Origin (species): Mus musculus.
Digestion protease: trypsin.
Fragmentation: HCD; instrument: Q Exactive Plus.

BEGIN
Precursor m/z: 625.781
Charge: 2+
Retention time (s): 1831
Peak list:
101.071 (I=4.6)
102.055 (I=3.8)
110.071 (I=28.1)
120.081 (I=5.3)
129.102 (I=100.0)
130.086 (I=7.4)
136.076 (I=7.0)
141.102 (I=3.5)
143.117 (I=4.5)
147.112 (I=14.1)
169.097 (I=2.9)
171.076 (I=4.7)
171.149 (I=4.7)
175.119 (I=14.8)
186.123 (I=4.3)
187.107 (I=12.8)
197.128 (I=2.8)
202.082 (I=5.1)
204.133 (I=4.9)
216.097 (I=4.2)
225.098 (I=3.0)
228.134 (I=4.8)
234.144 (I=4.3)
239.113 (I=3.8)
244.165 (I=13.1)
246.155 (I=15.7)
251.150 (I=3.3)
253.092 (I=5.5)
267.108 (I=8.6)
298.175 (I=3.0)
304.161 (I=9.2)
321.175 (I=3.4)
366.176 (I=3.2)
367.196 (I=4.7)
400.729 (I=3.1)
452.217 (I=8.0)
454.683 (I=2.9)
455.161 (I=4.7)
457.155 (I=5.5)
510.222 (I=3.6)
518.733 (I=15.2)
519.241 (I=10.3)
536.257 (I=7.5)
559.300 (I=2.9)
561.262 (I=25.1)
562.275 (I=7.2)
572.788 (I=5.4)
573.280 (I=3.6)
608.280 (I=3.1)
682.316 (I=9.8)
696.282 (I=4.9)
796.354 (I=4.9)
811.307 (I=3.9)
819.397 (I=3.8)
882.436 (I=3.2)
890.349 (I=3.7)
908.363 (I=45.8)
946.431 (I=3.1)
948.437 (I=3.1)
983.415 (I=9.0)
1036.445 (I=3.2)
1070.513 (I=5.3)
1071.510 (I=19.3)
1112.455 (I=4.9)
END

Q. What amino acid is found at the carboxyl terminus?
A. K, lysine.

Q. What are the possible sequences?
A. DVKPDEDMSSK
Confidence: confident

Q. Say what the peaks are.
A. 102.055 imm. E; 129.102 y1-H2O; 130.086 y1-NH3; 147.112 y1; 187.107 a2; 234.144 y2; 321.175 y3; 452.217 y4; 454.683 y8++; 457.155 internal-PDED; 510.222 y9-NH3++; 518.733 y9++; 696.282 y6; 811.307 y7; 890.349 y8-H2O; 908.363 y8; 1036.445 y9

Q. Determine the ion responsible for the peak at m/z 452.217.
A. It is y4 at m/z 452.217: the last 4 residues (MSSK), charge 1+.

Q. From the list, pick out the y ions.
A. y1, y2, y3, y4, y6, y7, y8 and y9.

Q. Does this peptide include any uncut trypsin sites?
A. No missed cleavages.